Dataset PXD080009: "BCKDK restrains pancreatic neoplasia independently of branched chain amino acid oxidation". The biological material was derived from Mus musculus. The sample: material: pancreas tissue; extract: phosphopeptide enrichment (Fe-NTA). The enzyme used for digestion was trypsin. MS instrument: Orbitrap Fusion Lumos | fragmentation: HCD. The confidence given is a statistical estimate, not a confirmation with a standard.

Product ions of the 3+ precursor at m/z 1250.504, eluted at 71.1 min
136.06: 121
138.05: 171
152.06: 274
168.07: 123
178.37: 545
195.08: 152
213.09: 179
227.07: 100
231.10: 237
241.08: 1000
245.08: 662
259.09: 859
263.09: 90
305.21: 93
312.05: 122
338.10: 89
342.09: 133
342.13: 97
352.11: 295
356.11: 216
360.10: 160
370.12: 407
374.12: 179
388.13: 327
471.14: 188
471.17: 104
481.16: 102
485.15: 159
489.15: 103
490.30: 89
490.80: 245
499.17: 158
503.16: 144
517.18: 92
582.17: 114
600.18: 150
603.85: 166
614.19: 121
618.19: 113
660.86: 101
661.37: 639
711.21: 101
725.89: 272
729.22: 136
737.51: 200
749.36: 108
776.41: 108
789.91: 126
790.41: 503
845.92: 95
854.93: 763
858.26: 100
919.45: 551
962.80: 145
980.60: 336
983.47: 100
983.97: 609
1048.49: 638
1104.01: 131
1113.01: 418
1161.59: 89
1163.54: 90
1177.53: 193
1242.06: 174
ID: (tmtpro)-K(tmtpro)NEPEDEEEEEEEEEEEDDEEEEED [99%]
Elemental formula: C137[13C]14H223N29[15N]4O77; Calculated mass: 3748.4900 Da; Intensity explained: 69%; Bonds covered: 14 of 24; Protein match: High mobility group protein B2 (Hmgb2, P30681); Position in protein: 184-208; Species: Mus musculus; Stretches of unproven order: N2-E3, P4-E5, E16-E23, E24-D25
Fragment annotation:
136.06: 121 none
138.05: 171 none
152.06: 274 none
168.07: 123 none
178.37: 545 none
195.08: 152 none
213.09: 179 none
227.07: 100 none
231.10: 237 internal-EE-CO
241.08: 1000 internal-EE-H2O
245.08: 662 y2-H2O
259.09: 859 internal-EE
263.09: 90 y2
305.21: 93 tag ion
312.05: 122 none
338.10: 89 none
342.09: 133 internal-EDD-H2O
342.13: 97 internal-PED
352.11: 295 none
356.11: 216 none
360.10: 160 internal-EDD
370.12: 407 internal-EEE-H2O
374.12: 179 y3-H2O
388.13: 327 internal-EEE
471.14: 188 none
471.17: 104 internal-EPED
481.16: 102 none
485.15: 159 none
489.15: 103 internal-EEDD
490.30: 89 none
490.80: 245 b3^2+
499.17: 158 none
503.16: 144 y4-H2O
517.18: 92 internal-EEEE
582.17: 114 none
600.18: 150 none
603.85: 166 b5^2+
614.19: 121 none
618.19: 113 none
660.86: 101 none
661.37: 639 b6^2+
711.21: 101 none
725.89: 272 b7^2+
729.22: 136 none
737.51: 200 b1
749.36: 108 none
776.41: 108 none
789.91: 126 none
790.41: 503 b8^2+
845.92: 95 b9-H2O^2+
854.93: 763 b9^2+
858.26: 100 none
919.45: 551 b10^2+
962.80: 145 none
980.60: 336 b3
983.47: 100 none
983.97: 609 b11^2+
1048.49: 638 b12^2+
1104.01: 131 b13-H2O^2+
1113.01: 418 b13^2+
1161.59: 89 none
1163.54: 90 none
1177.53: 193 b14^2+
1242.06: 174 b15^2+